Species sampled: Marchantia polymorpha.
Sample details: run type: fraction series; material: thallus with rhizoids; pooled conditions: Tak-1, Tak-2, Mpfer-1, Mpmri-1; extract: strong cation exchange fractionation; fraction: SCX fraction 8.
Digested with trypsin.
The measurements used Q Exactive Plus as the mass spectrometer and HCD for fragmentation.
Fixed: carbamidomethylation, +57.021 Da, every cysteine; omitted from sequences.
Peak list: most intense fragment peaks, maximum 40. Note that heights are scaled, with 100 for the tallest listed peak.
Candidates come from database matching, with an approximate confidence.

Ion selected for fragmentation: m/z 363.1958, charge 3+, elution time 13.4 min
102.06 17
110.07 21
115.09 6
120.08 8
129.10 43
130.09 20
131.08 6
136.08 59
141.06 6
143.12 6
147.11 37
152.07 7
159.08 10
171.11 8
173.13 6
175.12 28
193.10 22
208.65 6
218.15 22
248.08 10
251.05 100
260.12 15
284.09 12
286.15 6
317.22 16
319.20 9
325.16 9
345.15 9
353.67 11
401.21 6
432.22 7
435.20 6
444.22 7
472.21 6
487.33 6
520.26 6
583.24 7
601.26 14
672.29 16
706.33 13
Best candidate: ERGEEAVVAK, probability 99%
Modified residues: none
Formula: C45H78N14O17
Monoisotopic mass: 1086.5669 Da
Precursor error: -1.3 ppm
Share of listed intensity explained: 37%
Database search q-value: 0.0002
Measured neutral mass: 1086.566 Da
Order taken from the database: E1-R2, G3-E4
Peak identities: 129.10 y1-H2O, 147.11 y1, 218.15 y2, 130.09 y1-NH3, 102.06 a1, 317.22 y3, 672.29 b6, 601.26 b5, 325.16 b3-H2O, 444.22 a4, 583.24 b5-H2O, 472.21 b4, 208.65 y4²⁺, 487.33 y5, 286.15 b2